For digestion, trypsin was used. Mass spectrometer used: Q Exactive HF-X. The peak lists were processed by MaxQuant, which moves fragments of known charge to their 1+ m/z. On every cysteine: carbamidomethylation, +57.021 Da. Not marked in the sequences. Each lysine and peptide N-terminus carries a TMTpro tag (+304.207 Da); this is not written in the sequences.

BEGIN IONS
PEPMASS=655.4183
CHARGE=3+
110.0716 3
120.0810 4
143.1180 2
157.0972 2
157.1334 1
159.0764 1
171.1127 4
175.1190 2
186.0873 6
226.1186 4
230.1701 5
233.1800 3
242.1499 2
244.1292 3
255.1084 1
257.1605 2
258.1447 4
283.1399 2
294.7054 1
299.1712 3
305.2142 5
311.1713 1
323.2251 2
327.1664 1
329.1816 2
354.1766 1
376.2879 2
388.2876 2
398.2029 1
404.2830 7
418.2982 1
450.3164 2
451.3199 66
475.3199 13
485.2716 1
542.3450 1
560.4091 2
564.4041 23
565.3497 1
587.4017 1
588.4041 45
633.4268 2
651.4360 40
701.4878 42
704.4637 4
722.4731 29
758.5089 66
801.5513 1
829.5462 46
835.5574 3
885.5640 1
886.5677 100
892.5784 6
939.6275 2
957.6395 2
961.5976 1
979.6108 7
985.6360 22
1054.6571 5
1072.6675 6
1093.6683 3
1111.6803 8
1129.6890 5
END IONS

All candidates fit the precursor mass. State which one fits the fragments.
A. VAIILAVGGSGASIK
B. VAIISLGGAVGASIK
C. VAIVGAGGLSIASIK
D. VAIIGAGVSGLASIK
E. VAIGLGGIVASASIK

Answer: D
Per candidate, the matched b and y ions number 8 for A, 8 for B, 9 for C, 17 for D and 10 for E.

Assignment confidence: near certain
Marked peaks:
143.1180  int IG-CO
157.0972  int GV
159.0764  int AS
171.1127  int IG
186.0873  int GAG
226.1186  int GVS-H2O
242.1499  int IGA
244.1292  int GVS
258.1447  int SGL
299.1712  int IGAG
305.2142  whole tag
329.1816  int SGLA
376.2879  a1
404.2830  b1
451.3199  y1
475.3199  b2
560.4091  a3
564.4041  y2
588.4041  b3
633.4268  y3-H2O
651.4360  y3
701.4878  b4
704.4637  y4-H2O
722.4731  y4
758.5089  b5
801.5513  a6
829.5462  b6
835.5574  y5
886.5677  b7
892.5784  y6
957.6395  a8
961.5976  y7-H2O
979.6108  y7
985.6360  b8
1054.6571  b9-H2O
1072.6675  b9
1111.6803  b10-H2O
1129.6890  b10